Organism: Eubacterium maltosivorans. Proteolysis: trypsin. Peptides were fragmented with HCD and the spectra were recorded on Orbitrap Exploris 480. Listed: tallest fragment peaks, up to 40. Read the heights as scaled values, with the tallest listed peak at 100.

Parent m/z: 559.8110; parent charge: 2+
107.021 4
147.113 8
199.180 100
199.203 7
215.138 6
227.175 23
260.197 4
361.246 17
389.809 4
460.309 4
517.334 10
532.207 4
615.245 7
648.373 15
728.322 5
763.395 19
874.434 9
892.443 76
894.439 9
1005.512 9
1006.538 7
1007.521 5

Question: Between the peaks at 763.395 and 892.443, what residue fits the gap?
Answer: Between the peaks lies a gap of 129.048, matching glutamate (E), for which the residue mass is 129.043.

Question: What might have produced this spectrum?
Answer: LIEDMGVTIK
Match probability: 0.99

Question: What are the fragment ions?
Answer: 147.113 y1 | 199.180 a2 | 215.138 internal-TI | 227.175 b2 | 260.197 y2 | 361.246 y3 | 460.309 y4 | 517.334 y5 | 648.373 y6 | 763.395 y7 | 874.434 y8-H2O | 892.443 y8

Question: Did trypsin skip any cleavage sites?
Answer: Missed sites: 0.

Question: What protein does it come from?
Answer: 4Fe-4S dicluster domain-containing protein (CPZ25_006590, A0A4P9C6H4), residues 251 to 260.

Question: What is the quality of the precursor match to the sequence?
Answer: Since the calculated m/z is 559.8099, the error works out to +1.9 ppm.